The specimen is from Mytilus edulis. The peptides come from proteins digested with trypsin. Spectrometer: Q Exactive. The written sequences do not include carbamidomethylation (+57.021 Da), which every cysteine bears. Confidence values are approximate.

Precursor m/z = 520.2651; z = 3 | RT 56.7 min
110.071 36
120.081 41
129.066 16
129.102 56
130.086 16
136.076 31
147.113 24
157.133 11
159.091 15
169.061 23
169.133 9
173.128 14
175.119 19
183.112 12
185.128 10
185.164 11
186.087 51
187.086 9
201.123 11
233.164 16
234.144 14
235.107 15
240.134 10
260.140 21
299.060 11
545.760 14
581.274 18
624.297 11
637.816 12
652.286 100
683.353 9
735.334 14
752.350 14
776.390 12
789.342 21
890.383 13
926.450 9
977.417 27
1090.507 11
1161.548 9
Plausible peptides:
#1 GQVLALSTHPYGCR, high
PTMs: only the fixed ones
Elemental formula: C67H107N21O20S
Calculated monoisotopic mass: 1557.7722 Da
Error: +0.8 ppm
Cleavages seen: 9 of 13
Residues the ladder does not order: G1-Q2, P10-C13
Assigned peaks:
* 110.071 = imm H
* 136.076 = imm Y
* 157.133 = LA-CO internal
* 169.061 = b2-NH3
* 173.128 = LS-CO internal
* 175.119 = y1
* 183.112 = LS-H2O internal
* 185.128 = LA internal
* 186.087 = b2
* 201.123 = LS internal
* 545.760 = y9++
* 581.274 = y10++
* 637.816 = y11++
* 652.286 = y5
* 789.342 = y6
* 890.383 = y7
* 977.417 = y8
* 1090.507 = y9
* 1161.548 = y10